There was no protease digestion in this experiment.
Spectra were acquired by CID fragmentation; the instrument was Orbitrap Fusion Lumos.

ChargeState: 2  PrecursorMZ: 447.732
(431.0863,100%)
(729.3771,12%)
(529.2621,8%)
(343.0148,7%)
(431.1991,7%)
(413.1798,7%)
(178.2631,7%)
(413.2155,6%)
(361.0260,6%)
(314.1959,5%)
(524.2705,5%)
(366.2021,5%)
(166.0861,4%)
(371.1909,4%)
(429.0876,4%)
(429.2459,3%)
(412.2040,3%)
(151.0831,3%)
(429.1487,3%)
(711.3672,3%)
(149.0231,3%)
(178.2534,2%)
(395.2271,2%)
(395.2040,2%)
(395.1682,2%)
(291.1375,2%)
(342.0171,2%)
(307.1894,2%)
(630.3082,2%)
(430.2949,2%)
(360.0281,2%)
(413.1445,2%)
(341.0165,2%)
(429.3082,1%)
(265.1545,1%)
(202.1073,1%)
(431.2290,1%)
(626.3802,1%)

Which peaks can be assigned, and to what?
y1 at 166.0861, y2 at 265.1545, y3 at 366.2021, y5 at 524.2705, b4 at 371.1909, b6 at 529.2621, b7 at 630.3082, b8 at 729.3771, b8-18 at 711.3672

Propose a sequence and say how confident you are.
AEGISATVF
Match confidence: near certain, 99%
Competing matches: none close

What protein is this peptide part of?
BTB/POZ domain-containing protein KCTD20 (KCTD20, Q7Z5Y7), residues 167 to 175.

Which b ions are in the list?
b4, b6, b7 and b8.

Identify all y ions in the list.
y1, y2, y3 and y5.

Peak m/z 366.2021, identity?
m/z 366.2021 is assigned as y3, that is, the last 3 residues (TVF), charge 1+.